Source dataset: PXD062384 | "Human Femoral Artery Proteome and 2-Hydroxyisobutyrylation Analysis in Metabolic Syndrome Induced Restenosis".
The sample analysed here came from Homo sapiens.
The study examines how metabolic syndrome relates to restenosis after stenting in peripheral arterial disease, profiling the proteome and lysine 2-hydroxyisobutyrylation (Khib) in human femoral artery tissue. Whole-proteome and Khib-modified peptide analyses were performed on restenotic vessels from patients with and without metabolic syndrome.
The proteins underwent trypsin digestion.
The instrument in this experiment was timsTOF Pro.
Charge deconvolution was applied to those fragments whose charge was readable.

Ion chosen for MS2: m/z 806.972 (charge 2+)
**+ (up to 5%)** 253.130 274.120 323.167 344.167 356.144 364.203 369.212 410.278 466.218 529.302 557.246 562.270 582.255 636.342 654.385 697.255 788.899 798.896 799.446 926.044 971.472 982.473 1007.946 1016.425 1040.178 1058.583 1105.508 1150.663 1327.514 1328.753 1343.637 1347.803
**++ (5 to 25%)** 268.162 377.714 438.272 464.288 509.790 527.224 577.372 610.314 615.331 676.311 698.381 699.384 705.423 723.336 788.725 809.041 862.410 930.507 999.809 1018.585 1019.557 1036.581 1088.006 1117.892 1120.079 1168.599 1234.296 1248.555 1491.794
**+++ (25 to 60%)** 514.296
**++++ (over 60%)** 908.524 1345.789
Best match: (+26.02)-LQPVLQPLPSPGVGGK
Probability correct: 40%
Marked peaks:
y6 514.296
y8 698.381
y10 908.524
y11 1036.581
y14 1345.789
b2 268.162
b4 464.288
b5 577.372
b6 705.423
y11-NH3 1019.557
y11-H2O 2+ 509.790
y14-NH3 1328.753
QPVL internal 438.272